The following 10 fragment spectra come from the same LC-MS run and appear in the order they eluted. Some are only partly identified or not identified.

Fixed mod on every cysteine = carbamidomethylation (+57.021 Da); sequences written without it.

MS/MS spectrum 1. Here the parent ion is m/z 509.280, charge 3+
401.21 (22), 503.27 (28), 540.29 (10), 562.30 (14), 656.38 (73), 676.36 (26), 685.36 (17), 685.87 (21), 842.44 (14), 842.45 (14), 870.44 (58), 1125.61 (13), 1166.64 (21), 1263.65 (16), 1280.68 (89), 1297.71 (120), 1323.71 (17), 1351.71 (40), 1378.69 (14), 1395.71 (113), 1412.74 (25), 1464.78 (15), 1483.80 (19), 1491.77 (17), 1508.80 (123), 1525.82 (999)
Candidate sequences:
* LDNKRNEVRPER (prob. 0.90)
Fragment matches: y(3) (401.21); y(4)-NH3 (540.29); y(5) (656.38); b(11)++ (676.36); a(7) (842.45); b(7) (870.44); b(9) (1125.61); y(9)-NH3 (1166.64); y(10)-NH3 (1280.68); y(10) (1297.71); a(11) (1323.71); b(11) (1351.71); y(11)-NH3 (1395.71); y(11) (1412.74); p (1525.82)

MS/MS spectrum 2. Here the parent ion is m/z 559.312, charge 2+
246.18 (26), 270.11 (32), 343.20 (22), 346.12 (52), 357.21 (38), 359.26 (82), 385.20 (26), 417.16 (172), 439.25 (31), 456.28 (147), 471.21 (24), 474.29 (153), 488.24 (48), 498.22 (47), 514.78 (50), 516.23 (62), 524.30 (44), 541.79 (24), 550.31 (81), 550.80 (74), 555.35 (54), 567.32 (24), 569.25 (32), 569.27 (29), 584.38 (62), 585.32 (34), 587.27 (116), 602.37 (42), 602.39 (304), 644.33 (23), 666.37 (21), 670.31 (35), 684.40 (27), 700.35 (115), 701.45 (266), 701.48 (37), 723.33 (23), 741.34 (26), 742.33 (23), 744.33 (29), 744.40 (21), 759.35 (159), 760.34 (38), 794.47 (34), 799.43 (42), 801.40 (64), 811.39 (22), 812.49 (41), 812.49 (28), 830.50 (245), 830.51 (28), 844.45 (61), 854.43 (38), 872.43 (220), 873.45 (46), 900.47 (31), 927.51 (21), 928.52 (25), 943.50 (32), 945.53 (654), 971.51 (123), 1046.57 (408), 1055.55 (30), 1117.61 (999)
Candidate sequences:
* ATDEVKDLVK (prob. 0.99)
Fragment matches: y(2) (246.18); b(3)-H2O (270.11); int VKD (343.20); int TDE (346.12); int EVK (357.21); y(3) (359.26); b(4) (417.16); y(4)-H2O (456.28); y(4) (474.29); b(5)-H2O (498.22); y(9)-H2O++ (514.78); b(5) (516.23); p-H2O++ (550.31); p-NH3++ (550.80); y(5)-H2O (584.38); y(5) (602.39); b(6) (644.33); y(6) (701.45); b(7)-H2O (741.34); b(7)-NH3 (742.33); b(7) (759.35); y(7)-H2O (812.49); y(7) (830.50); a(8) (844.45); b(8)-H2O (854.43); b(8) (872.43); y(8)-H2O (927.51); y(8)-NH3 (928.52); y(8) (945.53); b(9) (971.51); y(9) (1046.57); p (1117.61)

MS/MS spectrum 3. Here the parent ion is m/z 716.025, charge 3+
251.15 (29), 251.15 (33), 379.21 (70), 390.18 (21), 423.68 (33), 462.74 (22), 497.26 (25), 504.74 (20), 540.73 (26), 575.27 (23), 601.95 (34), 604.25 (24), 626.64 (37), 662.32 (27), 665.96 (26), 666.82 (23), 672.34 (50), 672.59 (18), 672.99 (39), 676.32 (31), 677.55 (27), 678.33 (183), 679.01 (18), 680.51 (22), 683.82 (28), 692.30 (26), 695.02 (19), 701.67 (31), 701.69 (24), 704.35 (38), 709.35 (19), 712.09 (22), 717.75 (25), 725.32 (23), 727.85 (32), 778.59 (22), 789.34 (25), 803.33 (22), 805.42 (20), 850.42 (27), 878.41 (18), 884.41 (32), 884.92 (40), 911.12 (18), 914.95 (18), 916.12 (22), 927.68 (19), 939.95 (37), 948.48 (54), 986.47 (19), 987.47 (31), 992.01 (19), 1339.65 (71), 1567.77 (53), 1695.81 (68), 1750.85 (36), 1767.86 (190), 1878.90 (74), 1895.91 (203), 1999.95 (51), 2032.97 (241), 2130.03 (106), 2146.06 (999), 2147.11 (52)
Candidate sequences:
* LHQAELDSITDEGKRYDR (prob. 0.90)
Fragment matches: b(2) (251.15); b(3) (379.21); y(17)+++ (678.33); y(12)++ (727.85); y(16)-NH3++ (939.95); b(17)++ (986.47); y(11) (1339.65); y(13) (1567.77); y(15)-NH3 (1750.85); y(15) (1767.86); y(16)-NH3 (1878.90); y(16) (1895.91); y(17) (2032.97); p (2146.06)

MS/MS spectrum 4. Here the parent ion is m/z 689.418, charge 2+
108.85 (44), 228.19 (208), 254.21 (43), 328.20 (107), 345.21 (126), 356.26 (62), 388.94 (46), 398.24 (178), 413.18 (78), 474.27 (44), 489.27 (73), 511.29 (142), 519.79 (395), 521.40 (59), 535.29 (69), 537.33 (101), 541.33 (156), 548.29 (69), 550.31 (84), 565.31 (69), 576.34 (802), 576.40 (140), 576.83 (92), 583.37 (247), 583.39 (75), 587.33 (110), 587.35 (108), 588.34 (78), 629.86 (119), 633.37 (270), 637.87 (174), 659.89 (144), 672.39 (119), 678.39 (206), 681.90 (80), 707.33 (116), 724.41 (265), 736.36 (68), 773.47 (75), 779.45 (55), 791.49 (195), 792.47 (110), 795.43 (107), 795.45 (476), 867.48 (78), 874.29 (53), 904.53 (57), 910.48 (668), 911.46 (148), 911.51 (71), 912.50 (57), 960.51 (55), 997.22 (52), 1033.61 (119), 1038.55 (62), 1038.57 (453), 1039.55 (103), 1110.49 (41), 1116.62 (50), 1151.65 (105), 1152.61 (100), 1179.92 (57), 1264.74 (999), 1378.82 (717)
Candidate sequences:
* LLLKDAHIEGIR (prob. 0.99)
Fragment matches: y(3)-NH3 (328.20); y(4) (474.27); y(9)++ (519.79); y(10)++ (576.34); b(5) (583.39); y(5) (587.35); y(6) (724.41); b(7)-H2O (773.47); b(7) (791.49); y(7) (795.45); y(8) (910.48); b(9) (1033.61); y(9) (1038.57); y(10) (1151.65); y(11) (1264.74)

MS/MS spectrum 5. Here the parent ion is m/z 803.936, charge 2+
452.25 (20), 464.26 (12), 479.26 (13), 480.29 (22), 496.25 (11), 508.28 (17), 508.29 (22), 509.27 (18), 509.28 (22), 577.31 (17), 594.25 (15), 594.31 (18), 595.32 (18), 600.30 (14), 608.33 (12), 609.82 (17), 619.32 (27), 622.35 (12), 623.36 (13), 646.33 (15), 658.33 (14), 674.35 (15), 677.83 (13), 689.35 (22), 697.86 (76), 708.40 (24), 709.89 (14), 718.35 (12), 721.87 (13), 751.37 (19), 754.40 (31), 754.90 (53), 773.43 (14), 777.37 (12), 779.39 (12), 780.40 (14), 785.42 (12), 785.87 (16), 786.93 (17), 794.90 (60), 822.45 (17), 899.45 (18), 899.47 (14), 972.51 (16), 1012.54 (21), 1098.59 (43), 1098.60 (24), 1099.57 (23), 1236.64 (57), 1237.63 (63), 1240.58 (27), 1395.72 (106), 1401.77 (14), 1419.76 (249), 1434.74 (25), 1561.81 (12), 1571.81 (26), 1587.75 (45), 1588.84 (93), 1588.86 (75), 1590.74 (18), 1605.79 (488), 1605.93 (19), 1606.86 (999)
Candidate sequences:
* VIGTHSINYLGGFTK (prob. 0.90)
Fragment matches: y(4) (452.25); a(5) (480.29); b(5) (508.28); y(5) (509.27); b(6)-H2O (577.31); b(6) (595.32); y(11)-H2O++ (609.82); y(6) (622.35); y(13)-NH3++ (689.35); y(13)++ (697.86); b(7) (708.40); b(14)-H2O++ (721.87); y(14)++ (754.40); y(14)++ isotope (754.90); y(7) (785.42); b(8) (822.45); y(8) (899.47); y(9) (1012.54); b(10) (1098.60); y(10) (1099.57); y(11) (1236.64); p (1606.86)

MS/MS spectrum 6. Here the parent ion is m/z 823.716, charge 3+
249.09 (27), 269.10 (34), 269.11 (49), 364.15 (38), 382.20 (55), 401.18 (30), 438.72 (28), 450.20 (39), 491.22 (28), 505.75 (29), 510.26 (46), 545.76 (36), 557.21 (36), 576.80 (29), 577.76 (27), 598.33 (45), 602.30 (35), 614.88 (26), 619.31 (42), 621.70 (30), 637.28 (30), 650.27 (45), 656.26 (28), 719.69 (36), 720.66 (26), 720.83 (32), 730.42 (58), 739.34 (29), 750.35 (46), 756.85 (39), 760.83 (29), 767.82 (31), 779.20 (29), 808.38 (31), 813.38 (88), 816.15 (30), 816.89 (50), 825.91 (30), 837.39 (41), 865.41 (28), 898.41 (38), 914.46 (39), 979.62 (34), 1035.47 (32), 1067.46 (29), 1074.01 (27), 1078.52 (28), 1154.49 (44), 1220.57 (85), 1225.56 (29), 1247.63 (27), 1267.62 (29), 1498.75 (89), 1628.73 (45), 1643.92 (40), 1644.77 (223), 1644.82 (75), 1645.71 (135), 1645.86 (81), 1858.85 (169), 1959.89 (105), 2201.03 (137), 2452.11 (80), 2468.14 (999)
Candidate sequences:
* HMIQTPPSYFLSSGDHGFYER (prob. 0.90)
Fragment matches: b(2) (269.11); b(3) (382.20); y(3)-NH3 (450.20); b(4) (510.26); y(10)++ (577.76); y(6) (808.38); y(18)-H2O++ (1035.47); y(9) (1067.46); y(10) (1154.49); b(15)-NH3 (1644.77); y(16) (1858.85); y(17) (1959.89); y(19) (2201.03)

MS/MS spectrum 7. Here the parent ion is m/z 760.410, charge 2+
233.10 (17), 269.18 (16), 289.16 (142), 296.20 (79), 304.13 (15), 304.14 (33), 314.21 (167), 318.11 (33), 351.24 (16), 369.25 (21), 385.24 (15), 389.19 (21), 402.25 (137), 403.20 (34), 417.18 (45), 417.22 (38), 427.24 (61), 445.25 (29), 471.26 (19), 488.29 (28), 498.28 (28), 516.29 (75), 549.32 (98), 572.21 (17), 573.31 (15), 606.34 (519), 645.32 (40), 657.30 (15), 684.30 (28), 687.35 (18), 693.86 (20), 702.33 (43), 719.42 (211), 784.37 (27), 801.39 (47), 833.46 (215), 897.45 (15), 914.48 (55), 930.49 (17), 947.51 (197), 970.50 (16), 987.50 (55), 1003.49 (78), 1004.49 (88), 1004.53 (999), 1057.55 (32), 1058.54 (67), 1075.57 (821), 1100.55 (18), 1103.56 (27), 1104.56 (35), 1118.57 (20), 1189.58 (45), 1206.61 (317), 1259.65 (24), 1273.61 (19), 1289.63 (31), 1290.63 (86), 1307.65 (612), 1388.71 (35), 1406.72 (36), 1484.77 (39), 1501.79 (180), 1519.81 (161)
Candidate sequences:
* LVTMAGNNLGFIGGR (prob. 0.99)
Fragment matches: int TM (233.10); y(3) (289.16); b(3)-H2O (296.20); int TMA (304.14); b(3) (314.21); y(4) (402.25); int VTMA (403.20); b(4)-H2O (427.24); b(4) (445.25); a(5) (488.29); b(5)-H2O (498.28); b(5) (516.29); y(5) (549.32); b(6) (573.31); y(6) (606.34); y(13)-H2O++ (645.32); b(7) (687.35); y(7) (719.42); b(8)-NH3 (784.37); b(8) (801.39); y(8) (833.46); b(9)-NH3 (897.45); b(9) (914.48); y(9)-NH3 (930.49); y(9) (947.51); y(10)-NH3 (987.50); y(10) (1004.53); y(11)-NH3 (1058.54); y(11) (1075.57); b(11) (1118.57); y(12)-NH3 (1189.58); y(12) (1206.61); y(13)-NH3 (1290.63); y(13) (1307.65); y(14)-H2O (1388.71); y(14) (1406.72); p (1519.81)

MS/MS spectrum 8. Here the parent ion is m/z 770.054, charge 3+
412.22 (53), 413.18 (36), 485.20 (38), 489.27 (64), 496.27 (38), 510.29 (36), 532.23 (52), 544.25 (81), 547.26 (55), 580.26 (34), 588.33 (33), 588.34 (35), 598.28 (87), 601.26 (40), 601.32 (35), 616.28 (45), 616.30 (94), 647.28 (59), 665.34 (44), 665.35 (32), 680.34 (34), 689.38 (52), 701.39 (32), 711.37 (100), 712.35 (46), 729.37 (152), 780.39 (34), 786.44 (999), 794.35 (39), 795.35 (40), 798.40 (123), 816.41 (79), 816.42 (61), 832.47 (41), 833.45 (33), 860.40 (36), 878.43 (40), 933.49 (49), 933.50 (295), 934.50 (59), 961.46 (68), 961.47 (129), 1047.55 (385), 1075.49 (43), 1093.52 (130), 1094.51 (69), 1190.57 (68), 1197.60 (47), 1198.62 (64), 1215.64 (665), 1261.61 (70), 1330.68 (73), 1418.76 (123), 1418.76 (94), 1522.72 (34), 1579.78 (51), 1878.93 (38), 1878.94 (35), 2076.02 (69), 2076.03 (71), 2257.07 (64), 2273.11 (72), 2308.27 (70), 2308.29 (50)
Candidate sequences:
* SQTIDALSYNPANFPTVNVEK (prob. 0.99)
Fragment matches: b(4)-H2O (412.22); y(4) (489.27); y(5) (588.34); b(6)-H2O (598.28); b(6) (616.30); y(12)++ (665.34); y(6) (689.38); a(7) (701.39); b(7)-H2O (711.37); b(7)-NH3 (712.35); b(7) (729.37); y(7) (786.44); b(8)-H2O (798.40); b(8) (816.41); y(8) (933.50); b(9)-H2O (961.46); y(9) (1047.55); b(10)-H2O (1075.49); b(10) (1093.52); b(11) (1190.57); y(11)-NH3 (1198.62); y(11) (1215.64); b(12) (1261.61); b(14) (1522.72); y(14) (1579.78); y(17) (1878.93); y(19)-NH3 (2076.03)

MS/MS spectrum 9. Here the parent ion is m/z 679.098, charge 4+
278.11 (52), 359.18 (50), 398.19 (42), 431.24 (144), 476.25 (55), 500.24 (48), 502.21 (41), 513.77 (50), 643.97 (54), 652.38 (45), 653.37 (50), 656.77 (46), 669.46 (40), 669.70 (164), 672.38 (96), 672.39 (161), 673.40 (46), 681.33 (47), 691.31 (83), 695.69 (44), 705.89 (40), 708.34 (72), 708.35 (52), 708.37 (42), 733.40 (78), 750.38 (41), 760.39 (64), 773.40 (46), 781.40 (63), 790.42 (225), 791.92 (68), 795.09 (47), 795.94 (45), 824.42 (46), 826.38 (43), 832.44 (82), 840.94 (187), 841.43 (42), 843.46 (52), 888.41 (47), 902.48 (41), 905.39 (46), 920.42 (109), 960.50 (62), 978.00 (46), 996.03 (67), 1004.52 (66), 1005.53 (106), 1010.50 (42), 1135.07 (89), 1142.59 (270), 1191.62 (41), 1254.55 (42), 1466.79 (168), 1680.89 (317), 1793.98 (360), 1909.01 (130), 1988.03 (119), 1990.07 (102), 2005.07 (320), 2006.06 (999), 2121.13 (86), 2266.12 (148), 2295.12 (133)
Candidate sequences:
* TMVVYNPDITNYIVRFDPNWKK (prob. 0.90)
Fragment matches: int YN (278.11); int PNW (398.19); b(4) (431.24); int VVYN (476.25); y(5) (672.39); b(6)-NH3 (691.31); b(6) (708.34); y(11)++ (733.40); y(12)++ (790.42); y(13)-NH3++ (832.44); y(13)++ (840.94); b(8) (920.42); y(19)++ (1191.62); y(13) (1680.89); y(14) (1793.98); y(15) (1909.01); y(16)-H2O (1988.03); y(16) (2006.06); y(18)-NH3 (2266.12)

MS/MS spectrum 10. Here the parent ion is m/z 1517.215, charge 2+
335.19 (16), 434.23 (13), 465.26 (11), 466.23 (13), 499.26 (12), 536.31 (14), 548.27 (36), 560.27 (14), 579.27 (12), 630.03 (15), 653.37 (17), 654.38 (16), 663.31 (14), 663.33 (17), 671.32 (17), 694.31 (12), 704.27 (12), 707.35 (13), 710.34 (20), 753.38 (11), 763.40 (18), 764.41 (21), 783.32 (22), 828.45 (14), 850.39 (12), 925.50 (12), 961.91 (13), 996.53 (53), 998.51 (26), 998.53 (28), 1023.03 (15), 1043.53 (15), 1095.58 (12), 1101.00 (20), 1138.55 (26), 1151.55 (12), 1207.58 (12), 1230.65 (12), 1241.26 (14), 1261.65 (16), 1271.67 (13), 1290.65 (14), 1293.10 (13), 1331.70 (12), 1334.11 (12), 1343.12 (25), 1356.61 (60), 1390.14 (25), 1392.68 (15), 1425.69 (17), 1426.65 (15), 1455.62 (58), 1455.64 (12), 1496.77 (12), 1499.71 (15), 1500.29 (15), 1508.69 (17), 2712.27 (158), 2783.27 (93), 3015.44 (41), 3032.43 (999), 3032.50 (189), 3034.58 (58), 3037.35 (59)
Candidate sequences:
* VTSYGADISWAALGSVPANGYEYYYSTK (prob. 0.60)
* none of these (prob. 0.40)
Fragment matches: y(3) (335.19); b(6) (579.27); b(7) (694.31); b(11) (1151.55); b(14) (1392.68); y(12) (1455.64); p-NH3++ (1508.69)

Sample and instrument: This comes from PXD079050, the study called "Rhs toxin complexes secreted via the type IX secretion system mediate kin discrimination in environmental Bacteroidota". The sample originates from Chryseobacterium nematophagum. The study asks how Rhs toxin complexes (RtnA, RtnB, RtnC) of Chryseobacterium nematophagum are secreted and whether secretion depends on the type IX secretion system. Culture supernatant proteins (secretomes) from wild type and a T9SS mutant were compared by label-free proteomics, three replicates each. Conditions of this sample: material: culture supernatant (secreted proteins); genotype: wild type; time: overnight culture; extract: TCA precipitation. Protein digestion was performed with trypsin. Instrument = timsTOF HT.